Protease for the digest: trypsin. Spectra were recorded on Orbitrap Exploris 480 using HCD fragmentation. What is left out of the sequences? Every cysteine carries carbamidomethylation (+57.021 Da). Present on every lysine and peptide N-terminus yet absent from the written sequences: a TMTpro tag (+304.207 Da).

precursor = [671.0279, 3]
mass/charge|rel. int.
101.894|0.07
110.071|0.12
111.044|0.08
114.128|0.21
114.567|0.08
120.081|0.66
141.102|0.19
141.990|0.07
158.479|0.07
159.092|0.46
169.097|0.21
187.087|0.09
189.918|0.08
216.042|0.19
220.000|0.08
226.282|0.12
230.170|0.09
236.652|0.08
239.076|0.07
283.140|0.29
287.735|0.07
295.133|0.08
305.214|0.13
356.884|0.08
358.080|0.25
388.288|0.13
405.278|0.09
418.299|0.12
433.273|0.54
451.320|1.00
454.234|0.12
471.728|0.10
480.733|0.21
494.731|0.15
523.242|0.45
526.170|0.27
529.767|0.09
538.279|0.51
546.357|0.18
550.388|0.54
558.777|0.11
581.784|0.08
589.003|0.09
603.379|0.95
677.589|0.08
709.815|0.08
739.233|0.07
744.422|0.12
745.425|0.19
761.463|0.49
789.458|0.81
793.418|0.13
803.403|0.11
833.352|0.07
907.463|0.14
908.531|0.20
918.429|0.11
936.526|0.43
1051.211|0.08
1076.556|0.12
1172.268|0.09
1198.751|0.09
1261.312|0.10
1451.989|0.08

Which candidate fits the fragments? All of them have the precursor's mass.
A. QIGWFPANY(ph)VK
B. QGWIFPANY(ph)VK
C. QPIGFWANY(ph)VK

Answer: A
Number of matched b and y ions: 11 for A, 9 for B and 6 for C.

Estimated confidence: firm, 99%
What each peak is: y1 +K = 451.320, y2 +V = 550.388, y3 +Y(ph) = 793.418, y4 +N = 907.463, y4²⁺ = 454.234, y6²⁺ +PA = 538.279, b1 +Q = 433.273, b2 +I = 546.357, b3 +G = 603.379, b4 +W = 789.458, b5 +F = 936.526, y6-NH3²⁺ = 529.767, a1 = 405.278, a4 = 761.463, a5 = 908.531, internal PA-CO = 141.102, internal PA = 169.097, internal PAN = 283.140, internal NY(ph) = 358.080, internal PANY(ph) = 526.170, imm(F) = 120.081, imm(W) = 159.092, imm(Y(ph)) = 216.042, cleaved tag = 305.214